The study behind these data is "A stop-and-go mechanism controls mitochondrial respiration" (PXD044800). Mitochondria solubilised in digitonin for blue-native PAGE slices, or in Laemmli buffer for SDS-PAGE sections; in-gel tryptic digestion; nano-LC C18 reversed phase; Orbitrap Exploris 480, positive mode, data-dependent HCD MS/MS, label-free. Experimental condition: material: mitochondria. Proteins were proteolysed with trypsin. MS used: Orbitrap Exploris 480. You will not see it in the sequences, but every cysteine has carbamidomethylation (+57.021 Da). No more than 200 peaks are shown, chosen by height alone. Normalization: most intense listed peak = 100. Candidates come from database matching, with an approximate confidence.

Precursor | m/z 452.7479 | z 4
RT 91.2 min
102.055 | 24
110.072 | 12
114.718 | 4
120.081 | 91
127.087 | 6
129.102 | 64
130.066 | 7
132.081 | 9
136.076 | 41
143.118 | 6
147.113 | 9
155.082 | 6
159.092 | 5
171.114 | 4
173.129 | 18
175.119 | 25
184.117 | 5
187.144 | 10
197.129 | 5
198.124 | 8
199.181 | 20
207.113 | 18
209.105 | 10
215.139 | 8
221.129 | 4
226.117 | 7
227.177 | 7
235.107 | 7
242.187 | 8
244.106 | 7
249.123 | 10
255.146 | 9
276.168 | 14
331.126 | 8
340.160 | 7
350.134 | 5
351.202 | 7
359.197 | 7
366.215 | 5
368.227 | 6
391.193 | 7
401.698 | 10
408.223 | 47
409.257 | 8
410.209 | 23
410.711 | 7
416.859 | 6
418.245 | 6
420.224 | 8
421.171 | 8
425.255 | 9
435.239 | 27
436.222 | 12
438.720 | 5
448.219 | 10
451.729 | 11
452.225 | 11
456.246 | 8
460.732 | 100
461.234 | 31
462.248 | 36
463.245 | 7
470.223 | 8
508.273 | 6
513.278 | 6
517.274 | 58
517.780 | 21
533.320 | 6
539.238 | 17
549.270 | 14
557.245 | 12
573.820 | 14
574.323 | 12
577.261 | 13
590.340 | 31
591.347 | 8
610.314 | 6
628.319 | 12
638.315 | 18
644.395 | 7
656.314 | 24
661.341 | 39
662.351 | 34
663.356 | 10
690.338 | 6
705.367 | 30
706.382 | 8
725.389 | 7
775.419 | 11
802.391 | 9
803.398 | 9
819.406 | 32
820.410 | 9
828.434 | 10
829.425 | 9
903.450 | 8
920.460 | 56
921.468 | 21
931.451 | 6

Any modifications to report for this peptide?
None.

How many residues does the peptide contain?
15 residues.

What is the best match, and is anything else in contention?
LKAYGELITNDKWTR - 0.99

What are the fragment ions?
102.055 is immonium E, 136.076 is immonium Y, 159.092 is immonium W, 175.119 is y1, 242.187 is b2, 276.168 is y2, 331.126 is internal-TND, 350.134 is internal-YGE, 401.698 is y6-NH3 2+, 410.209 is y6 2+, 410.711 is y6 2+ isotope, 420.224 is internal-KAYG, 421.171 is internal-AYGE, 460.732 is y7 2+, 461.234 is y7 2+ isotope, 462.248 is y3, 508.273 is y8-H2O 2+, 517.274 is y8 2+, 517.780 is y8 2+ isotope, 573.820 is y9 2+, 574.323 is y9 2+ isotope, 590.340 is y4, 591.347 is y4 isotope, 705.367 is y5, 802.391 is y6-NH3, 803.398 is y6-NH3 isotope, 819.406 is y6, 820.410 is y6 isotope, 920.460 is y7, 921.468 is y7 isotope

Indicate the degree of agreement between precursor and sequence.
Referenced to the computed m/z of 452.7480, the error is -0.2 ppm.